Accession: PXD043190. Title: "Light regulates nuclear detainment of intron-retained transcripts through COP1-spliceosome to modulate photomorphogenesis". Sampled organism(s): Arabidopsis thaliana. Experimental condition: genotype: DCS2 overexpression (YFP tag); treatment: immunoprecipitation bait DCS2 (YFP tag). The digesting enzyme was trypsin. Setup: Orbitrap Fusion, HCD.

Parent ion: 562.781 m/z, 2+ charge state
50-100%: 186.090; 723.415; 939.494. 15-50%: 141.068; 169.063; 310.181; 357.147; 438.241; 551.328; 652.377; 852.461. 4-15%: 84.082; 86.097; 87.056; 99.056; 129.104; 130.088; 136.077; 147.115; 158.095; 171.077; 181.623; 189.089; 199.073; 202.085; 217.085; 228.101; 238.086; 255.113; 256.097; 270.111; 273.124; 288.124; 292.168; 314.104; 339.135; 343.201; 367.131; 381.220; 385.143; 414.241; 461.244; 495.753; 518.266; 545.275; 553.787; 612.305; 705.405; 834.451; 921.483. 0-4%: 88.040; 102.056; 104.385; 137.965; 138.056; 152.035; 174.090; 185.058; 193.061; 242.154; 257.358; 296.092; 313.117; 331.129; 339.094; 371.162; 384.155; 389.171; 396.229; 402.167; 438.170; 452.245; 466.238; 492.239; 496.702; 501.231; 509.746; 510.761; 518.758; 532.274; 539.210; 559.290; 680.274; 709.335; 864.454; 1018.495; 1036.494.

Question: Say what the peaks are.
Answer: y1 147.115, y2 310.181, y3 381.220, y4 438.241, y5 551.328, y6 652.377, y7 723.415, y8 852.461, y9 939.494, b2 186.090, b3 273.124, b4 402.167, y1-H2O 129.104, y1-NH3 130.088, y2-H2O 292.168, y7-H2O 705.405, y8-H2O 834.451, y9-H2O 921.483, y9-H2O^2 461.244, y10-H2O^2 518.266, y10-NH3^2 518.758, b2-NH3 169.063, b3-H2O 255.113, b3-NH3 256.097, b4-H2O 384.155, b4-NH3 385.143, a2 158.095, p-H2O^2 553.787, internal NS-CO 174.090, internal SE-CO 189.089, internal SE-H2O 199.073, internal NS 202.085, internal SE 217.085, internal LGA 242.154, internal SEA-H2O 270.111, internal SEA 288.124, internal NSE-H2O 313.117, internal NSE 331.129, internal ATLG 343.201, internal SEAT 389.171, K-NH3 immonium 84.082, L/I immonium 86.097, N immonium 87.056, E immonium 102.056, Y immonium 136.077

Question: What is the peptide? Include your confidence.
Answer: ANSEATLGAYK
Conf.: 99%

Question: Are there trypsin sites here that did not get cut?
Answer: None were missed.

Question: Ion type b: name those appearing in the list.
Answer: b2, b3 and b4.

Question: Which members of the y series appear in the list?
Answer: y1, y2, y3, y4, y5, y6, y7, y8 and y9.

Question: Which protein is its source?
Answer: Fructose-bisphosphate aldolase 6, cytosolic (FBA6, Q9SJQ9), residues 328 to 338.